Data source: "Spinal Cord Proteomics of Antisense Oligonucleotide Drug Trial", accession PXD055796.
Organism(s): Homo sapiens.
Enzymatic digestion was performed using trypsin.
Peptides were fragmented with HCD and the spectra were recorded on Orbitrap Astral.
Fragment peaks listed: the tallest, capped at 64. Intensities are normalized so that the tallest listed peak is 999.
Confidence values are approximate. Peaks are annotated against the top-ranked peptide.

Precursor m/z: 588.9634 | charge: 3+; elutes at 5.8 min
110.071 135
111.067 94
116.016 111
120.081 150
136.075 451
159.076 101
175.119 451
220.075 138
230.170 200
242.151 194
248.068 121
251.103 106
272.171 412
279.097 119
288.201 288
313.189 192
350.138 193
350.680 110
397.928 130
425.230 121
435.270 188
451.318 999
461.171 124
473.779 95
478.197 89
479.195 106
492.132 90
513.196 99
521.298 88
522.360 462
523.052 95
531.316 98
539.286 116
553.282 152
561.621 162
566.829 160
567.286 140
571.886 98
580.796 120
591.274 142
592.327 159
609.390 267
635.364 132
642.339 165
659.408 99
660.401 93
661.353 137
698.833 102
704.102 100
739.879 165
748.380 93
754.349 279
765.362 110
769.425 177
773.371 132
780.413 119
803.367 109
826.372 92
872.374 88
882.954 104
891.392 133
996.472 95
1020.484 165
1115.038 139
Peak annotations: 136.075 immonium Y, 242.151 b2, 313.189 b3, 350.138 AYD internal, 451.318 y1, 478.197 QAYD internal, 522.360 y2, 591.274 b5, 609.390 y3, 754.349 b6, 769.425 y4, 882.954 precursor 2+, 996.472 b8
Putative peptide: IQAYDYLEC(+57.02)SAK(+304.21)
Est. probability: 99%
Modified residues: carbamidomethylation on C9 and a TMTpro tag on K12; Chemical formula: C72[13C]7H122N16[15N]2O25S; Error: -2.3 ppm; Share of listed intensity explained: 34%; Cleavages seen: 8 of 11; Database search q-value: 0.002; Source protein: Rho-related GTP-binding protein RhoB (RHOB, P62745); Protein positions: 151-162; Organism: Homo sapiens; Measured neutral mass: 1763.868 Da; Residues the ladder does not order: I1-Q2, Y4-D5, L7-E8